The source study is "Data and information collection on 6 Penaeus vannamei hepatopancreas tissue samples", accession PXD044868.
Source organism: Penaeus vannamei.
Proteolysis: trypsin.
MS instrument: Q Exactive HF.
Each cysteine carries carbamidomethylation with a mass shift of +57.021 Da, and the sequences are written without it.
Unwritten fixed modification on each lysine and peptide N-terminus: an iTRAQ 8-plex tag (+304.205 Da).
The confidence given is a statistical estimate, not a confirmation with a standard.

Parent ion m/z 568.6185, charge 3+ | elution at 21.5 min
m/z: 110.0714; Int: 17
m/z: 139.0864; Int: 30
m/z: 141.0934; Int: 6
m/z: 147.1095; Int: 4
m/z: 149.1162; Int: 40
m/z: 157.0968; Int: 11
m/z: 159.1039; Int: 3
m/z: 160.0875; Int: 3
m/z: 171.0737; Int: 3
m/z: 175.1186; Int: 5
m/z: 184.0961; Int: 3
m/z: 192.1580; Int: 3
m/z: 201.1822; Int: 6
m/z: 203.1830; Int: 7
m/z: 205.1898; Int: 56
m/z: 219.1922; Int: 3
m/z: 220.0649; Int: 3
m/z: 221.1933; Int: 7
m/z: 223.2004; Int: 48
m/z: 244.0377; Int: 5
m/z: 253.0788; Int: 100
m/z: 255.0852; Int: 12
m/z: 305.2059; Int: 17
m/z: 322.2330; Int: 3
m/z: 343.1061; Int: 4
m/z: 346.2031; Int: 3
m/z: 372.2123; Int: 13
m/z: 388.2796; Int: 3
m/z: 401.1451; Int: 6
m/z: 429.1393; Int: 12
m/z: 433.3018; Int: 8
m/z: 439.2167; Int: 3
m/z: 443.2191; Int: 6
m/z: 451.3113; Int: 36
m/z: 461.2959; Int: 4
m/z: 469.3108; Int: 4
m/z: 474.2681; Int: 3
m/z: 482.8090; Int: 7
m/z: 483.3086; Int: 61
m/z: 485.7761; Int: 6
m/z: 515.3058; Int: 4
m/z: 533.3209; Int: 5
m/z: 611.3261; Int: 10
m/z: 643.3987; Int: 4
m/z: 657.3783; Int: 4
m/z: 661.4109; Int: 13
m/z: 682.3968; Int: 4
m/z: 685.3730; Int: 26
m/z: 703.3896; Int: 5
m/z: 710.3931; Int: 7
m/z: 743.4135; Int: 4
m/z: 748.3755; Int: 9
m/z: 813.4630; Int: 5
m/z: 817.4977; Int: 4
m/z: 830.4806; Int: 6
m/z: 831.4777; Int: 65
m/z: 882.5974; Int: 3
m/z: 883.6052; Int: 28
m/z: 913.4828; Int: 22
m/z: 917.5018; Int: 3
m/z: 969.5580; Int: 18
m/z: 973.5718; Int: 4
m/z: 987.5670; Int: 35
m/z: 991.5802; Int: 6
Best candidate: AENEHAMAAAAASR (prob. 60%); or something else (prob. 40%)
Measured neutral mass: 1702.834 Da
Fragment annotation: Imm-H at 110.0714, b4 at 748.3755, b5(2+) at 443.2191, y1 at 175.1186